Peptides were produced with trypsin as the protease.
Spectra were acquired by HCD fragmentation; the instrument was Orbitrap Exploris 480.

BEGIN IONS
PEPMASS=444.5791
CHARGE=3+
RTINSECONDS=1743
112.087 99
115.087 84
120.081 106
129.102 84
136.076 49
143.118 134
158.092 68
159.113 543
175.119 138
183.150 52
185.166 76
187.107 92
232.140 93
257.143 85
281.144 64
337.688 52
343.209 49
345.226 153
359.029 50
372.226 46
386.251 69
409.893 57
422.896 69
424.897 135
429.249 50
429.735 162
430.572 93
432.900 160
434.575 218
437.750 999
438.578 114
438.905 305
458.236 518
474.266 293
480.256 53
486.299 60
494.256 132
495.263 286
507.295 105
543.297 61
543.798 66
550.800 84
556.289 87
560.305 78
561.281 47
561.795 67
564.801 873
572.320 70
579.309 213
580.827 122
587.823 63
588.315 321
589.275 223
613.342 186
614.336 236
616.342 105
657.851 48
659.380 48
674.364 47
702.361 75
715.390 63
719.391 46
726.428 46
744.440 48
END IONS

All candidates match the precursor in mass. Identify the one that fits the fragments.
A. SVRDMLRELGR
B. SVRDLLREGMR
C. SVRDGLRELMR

Selected: A, SVRDMLRELGR. Ion types: b and y; matched: 16 for A, 7 for B and 7 for C.

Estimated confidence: 0.99
Assignments: immonium R-NH3 112.087 | y1-NH3 158.092 | a2 159.113 | y1 175.119 | b2 187.107 | y2 232.140 | b3 343.209 | y3 345.226 | y6^2 372.226 | b7^2 429.735 | y7^2 437.750 | p-H2O^3 438.578 | p-NH3^3 438.905 | b4 458.236 | y4 474.266 | b8^2 494.256 | y8^2 495.263 | b9^2 550.800 | a5 561.281 | y9-NH3^2 564.801 | b10^2 579.309 | b5 589.275 | y5-NH3 613.342 | y10-NH3^2 614.336 | a6 674.364 | b6 702.361 | y6-NH3 726.428